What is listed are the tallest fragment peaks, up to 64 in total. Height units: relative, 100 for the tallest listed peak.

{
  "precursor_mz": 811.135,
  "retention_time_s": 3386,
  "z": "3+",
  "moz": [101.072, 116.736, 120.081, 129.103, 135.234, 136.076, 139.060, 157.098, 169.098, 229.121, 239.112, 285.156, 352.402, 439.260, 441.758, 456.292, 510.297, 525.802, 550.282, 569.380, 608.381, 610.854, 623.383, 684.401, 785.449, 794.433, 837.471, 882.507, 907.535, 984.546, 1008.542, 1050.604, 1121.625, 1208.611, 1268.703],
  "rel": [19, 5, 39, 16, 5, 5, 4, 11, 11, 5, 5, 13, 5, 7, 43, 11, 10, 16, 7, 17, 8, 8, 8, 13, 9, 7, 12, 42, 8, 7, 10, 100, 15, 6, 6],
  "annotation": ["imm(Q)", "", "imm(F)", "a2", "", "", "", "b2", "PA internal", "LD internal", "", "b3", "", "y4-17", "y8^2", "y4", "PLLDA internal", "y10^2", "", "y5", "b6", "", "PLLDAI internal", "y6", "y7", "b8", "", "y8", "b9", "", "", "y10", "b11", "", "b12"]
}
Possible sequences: {"GVQPLLDAIVDFLPAPTDIPAIR": "90%"}
Modifications: none
Chemical formula: C113H183N27O32
Explained intensity: 85%
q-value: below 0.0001
Order taken from the database: G1-V2, P4-L6, D7-A8, V10-D11, P14-A15, P20-R23

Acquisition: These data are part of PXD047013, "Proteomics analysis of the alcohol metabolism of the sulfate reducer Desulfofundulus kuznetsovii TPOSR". The sample analysed here came from Desulfofundulus sp. TPOSR. Sample details: strain: TPOSR (DSM 110707); genome: GCF_011393055.1; material: cells; treatment: lactate (20 mM) as electron donor; time: mid-exponential phase. Proteins were subjected to digestion with trypsin. Instrument: Orbitrap Exploris 480 (fragmentation by HCD).